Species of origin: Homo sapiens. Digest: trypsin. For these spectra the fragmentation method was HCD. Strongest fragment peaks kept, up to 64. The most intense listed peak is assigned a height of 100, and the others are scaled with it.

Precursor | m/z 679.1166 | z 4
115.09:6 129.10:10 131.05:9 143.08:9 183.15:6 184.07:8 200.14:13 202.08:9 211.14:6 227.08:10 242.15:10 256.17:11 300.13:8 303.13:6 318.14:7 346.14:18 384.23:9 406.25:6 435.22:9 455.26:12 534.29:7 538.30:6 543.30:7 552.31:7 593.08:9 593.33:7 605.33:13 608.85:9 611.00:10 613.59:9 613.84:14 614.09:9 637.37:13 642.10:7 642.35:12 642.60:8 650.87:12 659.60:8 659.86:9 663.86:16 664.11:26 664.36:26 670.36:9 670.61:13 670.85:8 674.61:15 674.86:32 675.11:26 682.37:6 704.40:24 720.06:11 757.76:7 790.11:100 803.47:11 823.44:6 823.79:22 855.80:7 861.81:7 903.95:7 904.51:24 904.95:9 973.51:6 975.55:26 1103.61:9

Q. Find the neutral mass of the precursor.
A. 2712.437 Da = 4 × (m/z − 1.00728).

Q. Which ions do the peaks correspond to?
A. 406.25 = y3, 650.87 = y11^2, 823.44 = y14^2, 611.00 = y16^3, 973.51 = y17^2, 682.37 = y18^3, 720.06 = y19^3, 757.76 = y20^3, 790.11 = y21^3, 823.79 = y22^3, 861.81 = y23^3, 131.05 = b1, 346.14 = b3, 129.10 = y1-18, 593.33 = y10-18^2, 642.35 = y11-17^2, 227.08 = b2-18, 318.14 = a3, 674.61 = p-18^4, 674.86 = p-17^4, 183.15 = internal-PI-28, 211.14 = internal-PI, 675.11 = p-17^4 isotope

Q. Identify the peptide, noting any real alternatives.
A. [+43.0058]-SNTPILVDGKDVMPEVNKVLDKMK
Assignment confidence: 0.99
Competing matches: none found

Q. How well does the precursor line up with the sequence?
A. With a calculated m/z of 679.1120, the error comes to +6.7 ppm.